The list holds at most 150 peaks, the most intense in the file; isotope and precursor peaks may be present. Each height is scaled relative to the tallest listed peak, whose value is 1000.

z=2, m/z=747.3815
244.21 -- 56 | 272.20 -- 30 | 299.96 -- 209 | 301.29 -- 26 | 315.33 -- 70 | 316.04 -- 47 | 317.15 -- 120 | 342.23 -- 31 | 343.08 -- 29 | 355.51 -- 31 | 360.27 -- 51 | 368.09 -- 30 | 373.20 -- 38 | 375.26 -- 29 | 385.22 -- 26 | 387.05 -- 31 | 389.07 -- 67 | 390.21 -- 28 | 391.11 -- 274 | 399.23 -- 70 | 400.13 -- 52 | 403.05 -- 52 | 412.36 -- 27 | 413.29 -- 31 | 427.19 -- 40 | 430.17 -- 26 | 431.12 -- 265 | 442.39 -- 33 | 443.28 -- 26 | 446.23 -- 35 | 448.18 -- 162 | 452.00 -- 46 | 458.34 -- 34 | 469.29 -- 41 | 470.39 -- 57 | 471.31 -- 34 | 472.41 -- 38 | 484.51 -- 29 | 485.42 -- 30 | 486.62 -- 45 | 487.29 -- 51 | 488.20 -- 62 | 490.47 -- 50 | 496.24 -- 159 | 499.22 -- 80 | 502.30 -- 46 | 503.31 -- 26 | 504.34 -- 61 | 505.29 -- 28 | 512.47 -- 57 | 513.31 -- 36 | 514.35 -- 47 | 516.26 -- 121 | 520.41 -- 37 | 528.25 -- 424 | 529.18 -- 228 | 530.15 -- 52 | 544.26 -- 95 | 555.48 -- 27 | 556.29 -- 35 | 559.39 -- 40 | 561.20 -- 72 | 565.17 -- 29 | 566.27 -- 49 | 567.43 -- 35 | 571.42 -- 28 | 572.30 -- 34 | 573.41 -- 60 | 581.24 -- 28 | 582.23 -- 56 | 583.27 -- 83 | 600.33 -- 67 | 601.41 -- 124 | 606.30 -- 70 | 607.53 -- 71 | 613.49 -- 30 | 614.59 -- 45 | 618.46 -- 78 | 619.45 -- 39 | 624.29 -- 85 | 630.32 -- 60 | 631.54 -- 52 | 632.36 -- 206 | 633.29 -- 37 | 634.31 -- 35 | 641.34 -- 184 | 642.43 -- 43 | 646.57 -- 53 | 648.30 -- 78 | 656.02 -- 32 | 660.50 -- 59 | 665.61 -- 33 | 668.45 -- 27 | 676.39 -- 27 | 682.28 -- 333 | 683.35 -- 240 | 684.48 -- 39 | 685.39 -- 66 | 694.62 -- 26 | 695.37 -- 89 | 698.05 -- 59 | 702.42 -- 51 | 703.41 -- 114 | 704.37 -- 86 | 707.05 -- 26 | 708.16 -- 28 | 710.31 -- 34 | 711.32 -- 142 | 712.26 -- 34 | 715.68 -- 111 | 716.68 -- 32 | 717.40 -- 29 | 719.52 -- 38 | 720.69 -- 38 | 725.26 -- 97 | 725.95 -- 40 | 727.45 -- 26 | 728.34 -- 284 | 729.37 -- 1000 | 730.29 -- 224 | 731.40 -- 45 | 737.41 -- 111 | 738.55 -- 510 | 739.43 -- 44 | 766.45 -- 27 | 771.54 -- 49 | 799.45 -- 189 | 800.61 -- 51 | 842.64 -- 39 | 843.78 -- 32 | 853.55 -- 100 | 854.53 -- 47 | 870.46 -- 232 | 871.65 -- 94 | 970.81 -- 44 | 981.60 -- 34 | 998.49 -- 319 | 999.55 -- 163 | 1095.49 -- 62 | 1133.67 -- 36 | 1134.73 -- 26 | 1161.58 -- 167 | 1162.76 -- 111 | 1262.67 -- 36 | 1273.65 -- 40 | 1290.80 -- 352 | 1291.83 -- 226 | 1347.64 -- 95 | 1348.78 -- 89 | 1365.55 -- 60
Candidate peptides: {"RLELESAAQYEGK": "99%"}
Mods: none
Molecular formula: C64H104N18O23
Mass error: -2.5 ppm
Bond coverage: 9 of 12
Protein: Ferredoxin--NADP reductase (HNR31_002408, A0A7W0BZ34)
Taxon: Thermaerobacillus caldiproteolyticus
Precursor neutral mass: 1492.748 Da
Order not shown by the fragments: R1-E3, L4-E5
Assignments: 496.24 y(4), 695.37 y(6), 766.45 y(7), 1095.49 y(10), 399.23 b(3), 641.34 b(5), 728.34 b(6), 799.45 b(7), 870.46 b(8), 998.49 b(9), 1161.58 b(10), 1290.80 b(11), 1347.64 b(12), 606.30 y(5)-18, 711.32 b(6)-17, 1273.65 b(11)-17, 624.29 y(5) or b(5)-17, 738.55 parent-18^2, 642.43 b(5) iso1, 712.26 b(6)-17 iso1, 800.61 b(7) iso1, 871.65 b(8) iso1, 999.55 b(9) iso1, 1162.76 b(10) iso1, 1291.83 b(11) iso1, 1348.78 b(12) iso1

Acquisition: Source species: Thermaerobacillus caldiproteolyticus. Experimental condition: strain: 1A02591; material: culture supernatant (secretome); medium: casein medium (0.3% casein, 0.2% yeast extract, artificial seawater, pH 7.5); time: 12 h growth at 55°C; extract: TCA/acetone precipitated proteins, trypsin digest; genome: JAEILW000000000. Cleaved with trypsin. Fragmentation by CID; spectra measured on LTQ Orbitrap Elite. Fragments were measured at unit resolution, so match them within 0.5 m/z.